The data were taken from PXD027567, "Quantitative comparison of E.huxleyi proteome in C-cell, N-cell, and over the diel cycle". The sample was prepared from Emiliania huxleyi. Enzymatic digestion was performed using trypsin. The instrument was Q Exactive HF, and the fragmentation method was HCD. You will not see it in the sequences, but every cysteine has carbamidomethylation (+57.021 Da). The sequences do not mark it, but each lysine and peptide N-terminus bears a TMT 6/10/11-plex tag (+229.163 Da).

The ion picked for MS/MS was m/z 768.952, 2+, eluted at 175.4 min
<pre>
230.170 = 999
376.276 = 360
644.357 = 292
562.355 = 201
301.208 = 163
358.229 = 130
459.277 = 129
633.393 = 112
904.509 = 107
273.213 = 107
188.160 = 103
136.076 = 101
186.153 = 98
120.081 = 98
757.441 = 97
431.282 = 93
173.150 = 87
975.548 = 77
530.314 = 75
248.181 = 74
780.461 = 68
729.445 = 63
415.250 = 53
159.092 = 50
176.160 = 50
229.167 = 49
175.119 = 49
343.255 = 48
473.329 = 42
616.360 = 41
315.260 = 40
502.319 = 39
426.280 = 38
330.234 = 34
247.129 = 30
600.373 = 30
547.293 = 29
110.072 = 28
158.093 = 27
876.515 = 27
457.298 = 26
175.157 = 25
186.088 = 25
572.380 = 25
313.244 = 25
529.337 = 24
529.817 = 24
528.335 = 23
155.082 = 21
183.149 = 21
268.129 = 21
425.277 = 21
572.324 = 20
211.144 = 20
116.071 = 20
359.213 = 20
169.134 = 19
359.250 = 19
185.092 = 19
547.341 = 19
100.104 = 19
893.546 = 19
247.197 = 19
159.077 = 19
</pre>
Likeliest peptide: AGTANIFAWK - secure
Modified residues: only the fixed ones; Explained intensity: 72%; Bonds covered: 9 of 9; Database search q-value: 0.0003; Measured neutral mass: 1535.889 Da
Fragment matches: imm F = 120.081, internal AN-CO = 158.093, internal GT = 159.077, imm W = 159.092, internal AN = 186.088, tag ion = 230.170, a1 = 273.213, b1 = 301.208, a2 = 330.234, b2 = 358.229, y1-NH3 = 359.250, y1 = 376.276, a3 = 431.282, b3 = 459.277, a4 = 502.319, b4 = 530.314, y2 = 562.355, y3-NH3 = 616.360, y3 = 633.393, b5 = 644.357, a6 = 729.445, b6 = 757.441, y4 = 780.461, y5-NH3 = 876.515, y5 = 893.546, b7 = 904.509, b8 = 975.548